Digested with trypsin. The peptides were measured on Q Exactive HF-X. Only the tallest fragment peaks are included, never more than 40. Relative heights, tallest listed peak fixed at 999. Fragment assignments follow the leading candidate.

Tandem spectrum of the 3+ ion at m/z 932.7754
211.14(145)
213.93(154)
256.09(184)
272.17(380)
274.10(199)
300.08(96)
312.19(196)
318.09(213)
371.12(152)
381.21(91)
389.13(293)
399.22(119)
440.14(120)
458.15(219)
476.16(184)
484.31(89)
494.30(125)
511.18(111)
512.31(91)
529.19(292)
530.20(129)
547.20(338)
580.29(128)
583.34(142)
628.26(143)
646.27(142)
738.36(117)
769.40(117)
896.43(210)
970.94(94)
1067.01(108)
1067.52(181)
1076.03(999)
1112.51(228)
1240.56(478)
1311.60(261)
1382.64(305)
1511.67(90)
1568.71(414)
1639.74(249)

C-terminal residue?
Arginine, written R.

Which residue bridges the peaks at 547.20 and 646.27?
Spacing 99.07 -> valine (V), residue mass 99.07.

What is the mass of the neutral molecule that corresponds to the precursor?
2795.304 Da, where the mass equals 3 times (m/z − 1.00728).

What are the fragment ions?
1076.03: y23 2+
1240.56: y13
1568.71: y17
272.17: y2
547.20: b6
1382.64: y15
389.13: b4
529.19: b6-H2O
1311.60: y14
1639.74: y18
1112.51: y11
458.15: b5-H2O
318.09: internal SDD
896.43: y9
274.10: b3
312.19: internal PLT
256.09: b3-H2O
476.16: b5
1067.52: y23-NH3 2+
371.12: b4-H2O
628.26: b7-H2O
583.34: internal PLTSLA
646.27: b7
580.29: y5
399.22: internal PLTS
738.36: y7
1067.01: y23-H2O 2+
300.08: internal SDD-H2O
970.94: y21 2+
512.31: internal PLTSL
1511.67: y16

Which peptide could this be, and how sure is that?
* ASDDSAVPLTSLAGEAAGASEGTSAGNHPR (near certain)

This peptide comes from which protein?
Sodium-dependent phosphate transporter 2 (Slc20a2, Q63488), residues 279 to 308.

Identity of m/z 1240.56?
That peak, m/z 1240.56, is y13: the last 13 residues (GASEGTSAGNHPR), charge 1+.

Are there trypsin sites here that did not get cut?
Zero missed sites.

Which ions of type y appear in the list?
y2, y5, y7, y9, y11, y13, y14, y15, y16, y17, y18, y21 and y23.